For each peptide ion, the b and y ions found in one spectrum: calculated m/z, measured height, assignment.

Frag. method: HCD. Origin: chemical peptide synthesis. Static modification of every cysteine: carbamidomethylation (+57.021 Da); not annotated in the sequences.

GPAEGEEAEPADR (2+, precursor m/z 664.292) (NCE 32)
155.081: 49 b2+
175.119: 20 y1+
226.119: 45 b3+
290.146: 2 y2+
355.161: 26 b4+
361.183: 3 y3+
412.183: 5 b5+
458.236: 73 y4+
541.225: 5 b6+
551.736: 1 y10++
587.278: 21 y5+
635.781: 11 y12++
658.315: 40 y6+
670.268: 3 b7+
741.305: 3 b8+
787.358: 40 y7+
870.348: 6 b9+
916.401: 23 y8+
973.422: 100 y9+
1102.465: 40 y10+
1153.464: 1 b12+
1173.502: 30 y11+

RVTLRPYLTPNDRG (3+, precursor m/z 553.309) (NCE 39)
232.140: 100 y2+
256.177: 7 b2+
279.635: 19 y5++
313.708: 53 b5++
347.167: 10 y3+
357.224: 24 b3+
443.767: 13 b7++
461.210: 11 y4+
470.309: 32 b4+
500.309: 16 b8++
550.832: 51 b9++
558.263: 96 y5+
594.810: 4 y10++
651.352: 9 y11++
656.380: 23 b11++
659.311: 51 y6+
701.875: 34 y12++
713.894: 67 b12++
751.410: 32 y13++
772.395: 39 y7+
935.458: 14 y8+
1032.511: 58 y9+

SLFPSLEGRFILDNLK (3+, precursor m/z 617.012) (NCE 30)
147.113: 6 y1+
201.123: 28 b2+
260.197: 3 y2+
348.192: 4 b3+
374.240: 6 y3+
489.267: 2 y4+
538.317: 3 y9++
602.351: 3 y5+
602.838: 3 y10++
659.380: 6 y11++
702.896: 19 y12++
738.398: 1 b13++
751.422: 100 y13++
824.956: 38 y14++
831.425: 1 b8+
1075.626: 1 y9+
1204.668: 1 y10+

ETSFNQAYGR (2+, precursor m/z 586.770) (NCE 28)
175.119: 8 y1+
231.098: 16 b2+
232.140: 53 y2+
318.130: 3 b3+
354.675: 3 y6++
395.204: 61 y3+
428.209: 7 y7++
466.241: 71 y4+
471.725: 8 y8++
522.249: 5 y9++
594.299: 56 y5+
708.342: 100 y6+
855.411: 35 y7+
942.443: 78 y8+

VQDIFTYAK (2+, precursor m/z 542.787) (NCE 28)
147.113: 4 y1+
218.150: 6 y2+
228.134: 42 b2+
315.168: 1 y5++
343.161: 20 b3+
371.710: 1 y6++
381.213: 11 y3+
456.245: 2 b4+
482.261: 17 y4+
493.253: 9 y8++
603.314: 1 b5+
629.329: 29 y5+
704.361: 1 b6+
742.413: 16 y6+
857.440: 100 y7+
867.425: 1 b7+
985.499: 16 y8+

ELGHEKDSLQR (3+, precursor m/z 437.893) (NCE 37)
152.092: 1 y2++
175.119: 43 y1+
208.634: 2 y3++
243.134: 2 b2+
252.150: 1 y4++
303.178: 69 y2+
347.680: 1 b6++
373.711: 3 y6++
416.262: 41 y3+
437.214: 4 b4+
438.233: 3 y7++
503.294: 100 y4+
506.762: 20 y8++
535.273: 24 y9++
569.280: 1 b10++
591.815: 3 y10++
618.321: 60 y5+
694.352: 1 b6+
746.416: 35 y6+
875.458: 43 y7+

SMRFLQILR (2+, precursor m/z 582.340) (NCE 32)
175.119: 100 y1+
219.080: 11 b2+
288.203: 9 y2+
318.170: 3 b5++
375.181: 19 b3+
382.200: 7 b6++
401.287: 9 y3+
438.742: 5 b7++
473.303: 6 y7++
522.249: 5 b4+
529.346: 19 y4+
538.823: 3 y8++
635.333: 9 b5+
642.430: 22 y5+
763.392: 31 b6+
789.498: 43 y6+
876.476: 30 b7+
989.560: 28 b8+

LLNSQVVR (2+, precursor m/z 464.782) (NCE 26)
175.119: 4 y1+
227.175: 21 b2+
274.187: 4 y2+
294.677: 1 y5++
341.218: 3 b3+
351.698: 2 y6++
373.256: 5 y3+
408.240: 2 y7++
428.250: 1 b4+
501.314: 6 y4+
556.309: 1 b5+
588.346: 20 y5+
655.377: 1 b6+
702.389: 100 y6+
815.473: 13 y7+

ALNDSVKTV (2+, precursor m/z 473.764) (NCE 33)
118.086: 18 y1+
185.128: 87 b2+
219.134: 33 y2+
299.171: 9 b3+
347.229: 100 y3+
381.703: 2 y7++
414.198: 6 b4+
438.245: 2 y8++
446.297: 19 y4+
501.230: 4 b5+
533.329: 34 y5+
600.299: 4 b6+
648.356: 34 y6+
762.399: 92 y7+
829.441: 8 b8+
875.483: 5 y8+

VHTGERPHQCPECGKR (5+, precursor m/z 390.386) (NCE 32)
175.119: 47 y1+
180.621: 3 y3++
237.135: 42 b2+
249.459: 2 y6+++
260.637: 19 y4++
303.214: 11 y2+
325.158: 2 y5++
360.235: 57 y3+
373.684: 74 y6++
395.204: 1 b4+
453.700: 8 y7++
457.733: 5 b8++
520.266: 100 y4+
521.763: 2 b9++
530.230: 6 b13+++
537.581: 9 y13+++
571.263: 2 y14+++
586.258: 3 y9++
634.785: 1 y10++
649.309: 53 y5+
680.347: 3 b6+
746.361: 61 y6+
777.357: 2 y12++
906.392: 10 y7+
1034.451: 2 y8+

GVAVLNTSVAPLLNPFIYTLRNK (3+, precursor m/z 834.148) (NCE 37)
147.113: 3 y1+
157.097: 39 b2+
228.134: 100 b3+
261.156: 3 y2+
327.203: 20 b4+
417.257: 3 y3+
440.287: 4 b5+
454.272: 1 y7++
530.341: 6 y4+
576.332: 9 y9++
631.389: 9 y5+
633.354: 2 y10++
655.377: 2 b7+
689.896: 4 y11++
794.452: 27 y6+
794.964: 11 y13++
830.483: 4 y14++
907.536: 15 y7+
912.515: 1 b10+
1054.604: 7 y8+
1151.657: 59 y9+
1265.700: 28 y10+
1378.784: 11 y11+
1491.868: 4 y12+
1588.921: 33 y13+
1659.958: 9 y14+
1759.026: 2 y15+

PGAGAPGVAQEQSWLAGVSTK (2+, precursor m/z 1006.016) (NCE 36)
147.113: 34 y1+
155.081: 86 b2+
226.119: 57 b3+
248.160: 23 y2+
283.140: 99 b4+
335.193: 72 y3+
354.177: 100 b5+
451.230: 8 b6+
491.282: 59 y5+
562.320: 65 y6+
607.320: 13 b8+
675.404: 31 y7+
678.357: 8 b9+
829.431: 11 y16++
861.483: 13 y8+
948.515: 14 y9+
1076.573: 8 y10+
1150.549: 25 b13+
1205.616: 22 y11+
1404.712: 10 y13+
1657.854: 10 y16+

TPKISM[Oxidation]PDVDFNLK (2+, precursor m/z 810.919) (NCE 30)
147.113: 43 y1+
199.108: 25 b2+
260.197: 35 y2+
327.203: 80 b3+
374.240: 25 y3+
440.287: 79 b4+
521.308: 64 y4+
527.319: 18 b5+
550.768: 6 b10++
636.335: 23 y5+
674.354: 32 b6+
681.324: 16 b12++
711.869: 76 y12++
735.404: 25 y6+
737.866: 6 b13++
760.395: 39 y13++
771.407: 4 b7+
886.434: 7 b8+
947.483: 100 y8+
985.502: 7 b9+
1094.519: 7 y9+
1100.529: 19 b10+
1181.551: 62 y10+
1294.635: 29 y11+
1361.641: 6 b12+
1422.730: 6 y12+

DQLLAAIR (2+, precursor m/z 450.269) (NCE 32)
175.119: 18 y1+
244.093: 100 b2+
272.184: 1 y5++
288.203: 5 y2+
328.726: 1 y6++
357.177: 18 b3+
359.240: 17 y3+
430.277: 70 y4+
470.261: 1 b4+
543.361: 87 y5+
656.445: 82 y6+